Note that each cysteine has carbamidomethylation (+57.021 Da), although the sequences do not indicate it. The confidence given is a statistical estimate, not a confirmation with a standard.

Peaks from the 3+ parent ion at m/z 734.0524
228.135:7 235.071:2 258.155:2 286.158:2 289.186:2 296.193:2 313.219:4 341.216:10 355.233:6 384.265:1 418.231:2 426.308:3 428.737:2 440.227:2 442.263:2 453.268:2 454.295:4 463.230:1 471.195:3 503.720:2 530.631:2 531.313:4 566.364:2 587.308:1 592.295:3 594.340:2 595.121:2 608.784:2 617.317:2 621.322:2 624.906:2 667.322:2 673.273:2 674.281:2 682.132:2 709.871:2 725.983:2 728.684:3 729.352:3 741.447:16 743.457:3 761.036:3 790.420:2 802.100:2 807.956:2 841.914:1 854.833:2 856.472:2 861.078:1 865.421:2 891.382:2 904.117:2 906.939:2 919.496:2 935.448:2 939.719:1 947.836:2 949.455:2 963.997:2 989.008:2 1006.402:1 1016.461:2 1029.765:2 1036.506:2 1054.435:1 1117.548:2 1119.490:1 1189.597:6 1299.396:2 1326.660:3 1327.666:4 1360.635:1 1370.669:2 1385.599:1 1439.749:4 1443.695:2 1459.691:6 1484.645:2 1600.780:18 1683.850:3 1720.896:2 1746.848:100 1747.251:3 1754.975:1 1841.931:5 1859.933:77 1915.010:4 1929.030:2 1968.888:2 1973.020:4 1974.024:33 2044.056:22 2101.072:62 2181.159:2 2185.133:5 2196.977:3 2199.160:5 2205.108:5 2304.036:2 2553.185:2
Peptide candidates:
  VGALIFCLHDFADPLLEAAK - 99%
PTMs: only the fixed ones; Calculated mass: 2199.1398 Da; Error: -2.0 ppm; Explained intensity: 63%; Cleavages seen: 13 of 19; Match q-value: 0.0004; Species: Mus musculus; Measured neutral mass: 2199.135 Da; Residues the ladder does not order: F6-C7, D10-A12, P14-L15, A18-K20
Identified fragments: y3 +AAK at 289.186 | y4 +E at 418.231 | y5 +L at 531.313 | y7 +PL at 741.447 | y8 +D at 856.472 | y8^2 at 428.737 | y11 +DFA at 1189.597 | y12 +H at 1326.660 | y13 +L at 1439.749 | y15 +FC at 1746.848 | y16 +I at 1859.933 | y17 +L at 1973.020 | y18 +A at 2044.056 | y19 +G at 2101.072 | b3 +VGA at 228.135 | b4 +L at 341.216 | b5 +I at 454.295 | b13 at 1459.691 | y15-NH3^2 at 865.421 | y16-H2O at 1841.931 | a5 at 426.308 | int GALI at 355.233 | int PLLE at 453.268 | int HDFA at 471.195 | y12 iso1 at 1327.666

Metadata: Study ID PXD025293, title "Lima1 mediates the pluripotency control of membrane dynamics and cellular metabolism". Source organism: Mus musculus. Sample details: treatment: proximity-dependent biotinylation of Lima1 interactors; extract: anti-biotin antibody enrichment of biotinylated peptides. Proteolysis: trypsin. Mass spectrometer used: timsTOF Pro. Note that fragments of known charge are reported as if singly charged.